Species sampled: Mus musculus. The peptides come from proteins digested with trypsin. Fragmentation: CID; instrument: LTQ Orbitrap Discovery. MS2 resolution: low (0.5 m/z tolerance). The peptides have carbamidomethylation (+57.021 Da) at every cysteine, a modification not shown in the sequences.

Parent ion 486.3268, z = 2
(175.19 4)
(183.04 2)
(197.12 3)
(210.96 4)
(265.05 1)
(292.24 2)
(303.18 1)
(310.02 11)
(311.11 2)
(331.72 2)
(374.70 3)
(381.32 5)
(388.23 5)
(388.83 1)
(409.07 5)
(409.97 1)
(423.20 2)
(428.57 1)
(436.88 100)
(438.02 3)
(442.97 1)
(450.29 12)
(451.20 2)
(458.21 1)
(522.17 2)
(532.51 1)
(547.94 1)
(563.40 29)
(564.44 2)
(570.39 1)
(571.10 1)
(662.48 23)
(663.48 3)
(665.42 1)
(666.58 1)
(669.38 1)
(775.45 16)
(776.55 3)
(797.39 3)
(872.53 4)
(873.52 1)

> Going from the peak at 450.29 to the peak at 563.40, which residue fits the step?
The spacing of 113.11 matches leucine or isoleucine (L/I), whose residue mass is 113.08.

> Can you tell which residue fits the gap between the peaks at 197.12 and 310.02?
The spacing of 112.90 matches leucine or isoleucine (L/I), whose residue mass is 113.08.

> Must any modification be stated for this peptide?
No modifications to list.

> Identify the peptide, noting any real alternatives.
* VPLVIFKR: 0.99

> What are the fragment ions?
y1 = 175.19 | b2 = 197.12 | b3-H2O = 292.24 | b3 = 310.02 | a4 = 381.32 | y6^2 = 388.23 | b4 = 409.07 | b4 iso1 = 409.97 | y7^2 = 436.88 | y3 = 450.29 | y3 iso1 = 451.20 | b5 = 522.17 | y4 = 563.40 | y4 iso1 = 564.44 | y5 = 662.48 | y5 iso1 = 663.48 | y6 = 775.45 | y6 iso1 = 776.55 | b7 = 797.39 | y7 = 872.53 | y7 iso1 = 873.52

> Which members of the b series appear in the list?
b2, b3, b4, b5 and b7.

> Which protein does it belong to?
Ryanodine receptor 1 (Ryr1, E9PZQ0), residues 4664 to 4671 (shared; other genes: 1).

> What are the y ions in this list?
y1, y3, y4, y5, y6 and y7.